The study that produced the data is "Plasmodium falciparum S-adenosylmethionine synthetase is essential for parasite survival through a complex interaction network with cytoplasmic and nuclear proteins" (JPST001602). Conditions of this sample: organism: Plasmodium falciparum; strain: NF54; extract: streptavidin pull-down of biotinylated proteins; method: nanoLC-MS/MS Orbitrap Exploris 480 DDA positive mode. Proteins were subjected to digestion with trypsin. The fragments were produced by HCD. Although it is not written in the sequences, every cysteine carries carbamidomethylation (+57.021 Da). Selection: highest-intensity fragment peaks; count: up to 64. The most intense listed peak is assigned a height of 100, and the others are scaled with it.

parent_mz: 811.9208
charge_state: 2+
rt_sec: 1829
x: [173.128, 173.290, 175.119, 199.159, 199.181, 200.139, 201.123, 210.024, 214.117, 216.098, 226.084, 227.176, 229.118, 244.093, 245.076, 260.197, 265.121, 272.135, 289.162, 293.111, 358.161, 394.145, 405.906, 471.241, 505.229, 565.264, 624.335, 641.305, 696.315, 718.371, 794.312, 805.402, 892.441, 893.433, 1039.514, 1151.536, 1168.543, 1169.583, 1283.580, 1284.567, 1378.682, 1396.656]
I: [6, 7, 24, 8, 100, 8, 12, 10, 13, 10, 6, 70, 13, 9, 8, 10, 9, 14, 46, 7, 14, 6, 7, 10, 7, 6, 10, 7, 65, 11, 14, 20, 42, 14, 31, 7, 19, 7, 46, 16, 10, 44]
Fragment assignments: 260.20 is y2 +IK, 718.37 is y6, 805.40 is y7 +S, 892.44 is y8 +S, 1039.51 is y9 +F, 1168.54 is y10 +E, 1283.58 is y11 +D, 1396.66 is y12 +I, 227.18 is b2 +II, 1151.54 is y10-NH3, 199.18 is a2, 201.12 is int(ID-CO), 216.10 is int(TN), 226.08 is int(NE-H2O), 229.12 is int(ID), 244.09 is int(NE), 245.08 is int(DE), 358.16 is int(IDE), 471.24 is int(IIDE), 505.23 is int(IDEF)
First choice: IIIDEFSSTNNEIK (confident, 99%)
Elemental formula: C71H115N17O26
Calculated mass: 1621.8199 Da
Cleavages seen: 8 of 13
Measured neutral mass: 1621.827 Da
Stretches of unproven order: T9-E12, I13-K14